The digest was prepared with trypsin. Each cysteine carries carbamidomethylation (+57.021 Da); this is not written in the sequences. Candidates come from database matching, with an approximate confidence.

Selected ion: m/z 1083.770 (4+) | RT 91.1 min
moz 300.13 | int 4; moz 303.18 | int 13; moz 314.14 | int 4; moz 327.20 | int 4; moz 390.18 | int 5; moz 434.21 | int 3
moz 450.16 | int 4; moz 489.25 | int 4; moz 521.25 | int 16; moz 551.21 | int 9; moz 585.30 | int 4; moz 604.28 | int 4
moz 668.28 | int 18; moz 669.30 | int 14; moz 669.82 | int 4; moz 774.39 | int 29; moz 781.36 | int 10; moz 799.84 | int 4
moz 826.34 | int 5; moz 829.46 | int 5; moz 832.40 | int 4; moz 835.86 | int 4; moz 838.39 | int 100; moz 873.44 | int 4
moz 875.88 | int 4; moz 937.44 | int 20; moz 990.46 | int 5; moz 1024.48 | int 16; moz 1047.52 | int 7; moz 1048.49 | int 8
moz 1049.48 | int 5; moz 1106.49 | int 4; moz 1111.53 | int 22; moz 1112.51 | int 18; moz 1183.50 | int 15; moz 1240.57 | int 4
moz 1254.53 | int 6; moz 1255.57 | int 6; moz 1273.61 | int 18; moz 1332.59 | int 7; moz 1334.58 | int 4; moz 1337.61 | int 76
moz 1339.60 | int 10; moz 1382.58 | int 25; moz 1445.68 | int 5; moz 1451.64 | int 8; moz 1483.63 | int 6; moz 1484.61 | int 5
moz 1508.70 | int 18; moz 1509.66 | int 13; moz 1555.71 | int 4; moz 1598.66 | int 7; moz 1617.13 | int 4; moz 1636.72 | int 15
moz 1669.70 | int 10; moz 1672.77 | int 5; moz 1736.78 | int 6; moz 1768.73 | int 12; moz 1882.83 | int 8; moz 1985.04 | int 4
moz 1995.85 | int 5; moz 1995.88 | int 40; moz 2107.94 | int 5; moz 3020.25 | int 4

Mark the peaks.
y3+ (303.18), y4+ (434.21), y5+ (521.25), y6+ (668.28), y7+ (781.36), y8+ (838.39), y9+ (937.44), y10+ (1024.48), y11+ (1111.53), y12+ (1240.57), y13+ (1337.61), y13++ (669.30), y14+ (1451.64), y15+ (1508.70), y16+ (1636.72), y21++ (1112.51), b4+ (450.16), b5+ (551.21), b10+ (1183.50), b11+ (1254.53), b12+ (1382.58), b13+ (1483.63), b14+ (1598.66), b14++ (799.84), b15+ (1669.70), b16+ (1768.73), b17+ (1882.83), b18+ (1995.88), y6-CH4SO+ (604.28), y8-CH4SO+ (774.39), y11-CH4SO+ (1047.52), y24-H2O++ (1273.61), b15-H2O++ (826.34), b16-H2O++ (875.88), int. QGN (300.13), int. PES (314.14), int. FQN (390.18), int. FQNV (489.25)

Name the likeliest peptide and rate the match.
1) NGDYTPTRYDAQTDAVNIIFQNVVQGNPESSVGLM(+15.99)SMAGR (probable, 90%)